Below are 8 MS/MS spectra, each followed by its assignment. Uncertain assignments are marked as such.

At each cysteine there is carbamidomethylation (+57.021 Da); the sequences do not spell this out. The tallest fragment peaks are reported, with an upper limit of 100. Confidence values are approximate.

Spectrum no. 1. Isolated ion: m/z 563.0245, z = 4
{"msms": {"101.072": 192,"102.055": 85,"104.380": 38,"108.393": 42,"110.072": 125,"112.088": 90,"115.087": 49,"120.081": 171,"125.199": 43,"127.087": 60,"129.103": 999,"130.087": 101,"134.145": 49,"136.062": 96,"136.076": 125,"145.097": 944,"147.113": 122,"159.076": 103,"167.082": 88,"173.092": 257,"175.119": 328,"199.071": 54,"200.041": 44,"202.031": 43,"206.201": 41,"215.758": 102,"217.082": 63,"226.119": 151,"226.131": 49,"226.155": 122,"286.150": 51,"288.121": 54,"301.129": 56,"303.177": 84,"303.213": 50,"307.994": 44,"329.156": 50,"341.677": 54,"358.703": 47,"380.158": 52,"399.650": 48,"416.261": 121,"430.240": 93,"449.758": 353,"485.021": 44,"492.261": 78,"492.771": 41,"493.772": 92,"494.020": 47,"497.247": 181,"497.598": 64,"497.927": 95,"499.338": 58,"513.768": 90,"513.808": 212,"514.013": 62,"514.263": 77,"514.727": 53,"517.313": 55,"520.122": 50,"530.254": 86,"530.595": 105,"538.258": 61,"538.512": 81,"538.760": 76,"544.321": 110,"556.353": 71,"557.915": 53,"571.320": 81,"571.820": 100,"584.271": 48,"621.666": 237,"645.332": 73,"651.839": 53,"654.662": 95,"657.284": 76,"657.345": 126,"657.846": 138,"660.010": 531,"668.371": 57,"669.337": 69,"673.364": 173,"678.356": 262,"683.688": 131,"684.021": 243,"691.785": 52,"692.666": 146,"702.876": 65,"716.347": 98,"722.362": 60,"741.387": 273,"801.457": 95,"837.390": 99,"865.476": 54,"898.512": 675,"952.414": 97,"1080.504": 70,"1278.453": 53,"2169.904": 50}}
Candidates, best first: none found

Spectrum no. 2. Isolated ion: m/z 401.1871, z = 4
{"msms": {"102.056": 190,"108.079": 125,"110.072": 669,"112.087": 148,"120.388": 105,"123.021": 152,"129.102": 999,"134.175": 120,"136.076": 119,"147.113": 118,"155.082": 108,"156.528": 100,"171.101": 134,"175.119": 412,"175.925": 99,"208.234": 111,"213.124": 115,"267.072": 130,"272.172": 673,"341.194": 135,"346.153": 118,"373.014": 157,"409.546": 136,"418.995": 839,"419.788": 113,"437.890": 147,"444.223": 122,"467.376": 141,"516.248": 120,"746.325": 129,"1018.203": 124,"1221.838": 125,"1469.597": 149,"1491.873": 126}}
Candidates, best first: none found

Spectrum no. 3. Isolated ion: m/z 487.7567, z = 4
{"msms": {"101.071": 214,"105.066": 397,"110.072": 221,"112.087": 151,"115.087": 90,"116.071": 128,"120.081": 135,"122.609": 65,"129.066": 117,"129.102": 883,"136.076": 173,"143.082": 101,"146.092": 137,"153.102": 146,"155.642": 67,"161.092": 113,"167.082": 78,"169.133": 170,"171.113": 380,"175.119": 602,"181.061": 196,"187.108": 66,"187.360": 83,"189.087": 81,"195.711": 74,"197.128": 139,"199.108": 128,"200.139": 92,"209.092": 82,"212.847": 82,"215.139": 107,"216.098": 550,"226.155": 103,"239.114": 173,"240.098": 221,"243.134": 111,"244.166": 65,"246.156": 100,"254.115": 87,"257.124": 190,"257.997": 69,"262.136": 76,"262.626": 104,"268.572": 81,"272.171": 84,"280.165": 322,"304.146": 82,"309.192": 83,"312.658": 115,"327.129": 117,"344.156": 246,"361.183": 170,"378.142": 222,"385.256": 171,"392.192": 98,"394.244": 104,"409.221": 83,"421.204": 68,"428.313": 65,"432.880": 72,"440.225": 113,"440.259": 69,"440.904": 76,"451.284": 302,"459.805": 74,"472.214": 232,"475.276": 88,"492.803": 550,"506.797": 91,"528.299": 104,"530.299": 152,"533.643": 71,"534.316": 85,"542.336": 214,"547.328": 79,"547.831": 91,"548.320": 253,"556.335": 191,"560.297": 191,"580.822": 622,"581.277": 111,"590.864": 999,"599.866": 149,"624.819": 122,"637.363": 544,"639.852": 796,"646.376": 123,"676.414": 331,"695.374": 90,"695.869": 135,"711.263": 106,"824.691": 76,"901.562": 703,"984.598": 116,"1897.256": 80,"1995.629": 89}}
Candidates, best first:
* SQQQPTPVT[Phospho]PKKYPLR [99%]
Protein's organism: Homo sapiens
Peak identities: 101.071 -> Q immonium, 112.087 -> R-NH3 immonium, 136.076 -> Y immonium, 175.119 -> y1, 216.098 -> b2, 327.129 -> b3-NH3, 344.156 -> b3, 378.142 -> int PVT[Phospho], 385.256 -> y3, 394.244 -> y6-NH3++, 451.284 -> y7++, 472.214 -> b4, 492.803 -> y8-H3PO4++, 542.336 -> y9-H3PO4++, 548.320 -> y4, 590.864 -> y10-H3PO4++, 639.852 -> y10++, 676.414 -> y5, 901.562 -> y7, 984.598 -> y8-H3PO4

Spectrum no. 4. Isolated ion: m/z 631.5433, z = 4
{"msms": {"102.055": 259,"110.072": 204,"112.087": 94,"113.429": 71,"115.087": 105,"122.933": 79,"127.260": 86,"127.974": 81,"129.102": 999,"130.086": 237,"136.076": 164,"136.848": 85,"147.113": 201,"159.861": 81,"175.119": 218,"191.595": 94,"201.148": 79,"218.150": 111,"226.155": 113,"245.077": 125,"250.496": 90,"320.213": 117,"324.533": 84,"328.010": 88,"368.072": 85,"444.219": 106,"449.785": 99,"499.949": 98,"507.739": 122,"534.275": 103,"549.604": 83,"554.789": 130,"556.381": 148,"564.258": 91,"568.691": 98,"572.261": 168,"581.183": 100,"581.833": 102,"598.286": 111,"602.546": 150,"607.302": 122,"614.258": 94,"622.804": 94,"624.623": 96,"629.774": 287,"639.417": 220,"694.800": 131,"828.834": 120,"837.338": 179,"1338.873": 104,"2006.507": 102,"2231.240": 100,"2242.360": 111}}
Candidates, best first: unknown

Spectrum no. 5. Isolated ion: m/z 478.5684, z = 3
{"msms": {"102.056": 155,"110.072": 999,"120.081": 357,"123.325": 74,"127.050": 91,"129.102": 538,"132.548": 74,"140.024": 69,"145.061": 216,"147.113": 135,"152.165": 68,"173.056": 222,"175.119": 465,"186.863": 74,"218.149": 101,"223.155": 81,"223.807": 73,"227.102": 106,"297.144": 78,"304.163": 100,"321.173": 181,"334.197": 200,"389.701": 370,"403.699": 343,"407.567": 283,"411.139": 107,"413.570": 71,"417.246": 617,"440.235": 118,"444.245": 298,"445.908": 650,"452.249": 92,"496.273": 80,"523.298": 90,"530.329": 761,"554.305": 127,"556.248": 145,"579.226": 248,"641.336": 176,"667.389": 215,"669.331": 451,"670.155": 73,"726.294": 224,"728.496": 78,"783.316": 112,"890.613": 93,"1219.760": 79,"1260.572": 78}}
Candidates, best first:
* DSRQS[Phospho]IHILER [65%]
* DS[Phospho]RQSIHILER [30%]
Protein's organism: Homo sapiens
Peak identities, taking the likeliest candidate: 102.056 -> E immonium, 110.072 -> H immonium, 175.119 -> y1, 304.163 -> y2, 334.197 -> y5++, 403.699 -> b7-H3PO4++, 417.246 -> y3, 445.908 -> prec-H3PO4+++, 530.329 -> y4, 556.248 -> b5-H3PO4, 667.389 -> y5, 669.331 -> b6-H3PO4

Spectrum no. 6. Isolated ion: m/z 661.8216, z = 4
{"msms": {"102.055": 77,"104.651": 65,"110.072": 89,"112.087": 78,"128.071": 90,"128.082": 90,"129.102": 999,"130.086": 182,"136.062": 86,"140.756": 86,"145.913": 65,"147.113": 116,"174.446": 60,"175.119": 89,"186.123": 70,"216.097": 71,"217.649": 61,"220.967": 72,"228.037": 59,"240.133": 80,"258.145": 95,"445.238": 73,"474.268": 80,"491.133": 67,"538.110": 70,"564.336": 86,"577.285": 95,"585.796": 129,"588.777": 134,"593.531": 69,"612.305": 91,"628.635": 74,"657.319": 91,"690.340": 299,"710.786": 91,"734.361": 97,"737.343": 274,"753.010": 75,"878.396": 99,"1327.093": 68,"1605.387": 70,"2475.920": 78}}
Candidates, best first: no peptide assigned

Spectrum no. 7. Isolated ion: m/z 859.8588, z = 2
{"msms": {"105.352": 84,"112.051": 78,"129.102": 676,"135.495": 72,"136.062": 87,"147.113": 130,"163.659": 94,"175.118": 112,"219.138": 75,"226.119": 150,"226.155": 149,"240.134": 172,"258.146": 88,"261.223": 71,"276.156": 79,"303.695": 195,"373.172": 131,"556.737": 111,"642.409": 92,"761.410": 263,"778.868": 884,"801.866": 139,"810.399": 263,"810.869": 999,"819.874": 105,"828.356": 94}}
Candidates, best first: no reliable match

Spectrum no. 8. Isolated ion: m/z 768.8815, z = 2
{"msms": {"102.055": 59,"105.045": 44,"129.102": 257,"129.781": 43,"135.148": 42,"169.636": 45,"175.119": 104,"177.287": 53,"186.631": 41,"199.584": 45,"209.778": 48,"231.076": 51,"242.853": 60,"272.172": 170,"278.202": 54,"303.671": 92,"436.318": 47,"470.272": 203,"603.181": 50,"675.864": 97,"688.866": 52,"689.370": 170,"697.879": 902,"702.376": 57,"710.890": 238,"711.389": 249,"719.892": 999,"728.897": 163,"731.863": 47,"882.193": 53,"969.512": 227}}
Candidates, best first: unassigned

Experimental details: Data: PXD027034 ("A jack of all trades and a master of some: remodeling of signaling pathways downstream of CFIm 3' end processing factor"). The origin of the sample is Homo sapiens. The peptides were measured on Q Exactive HF.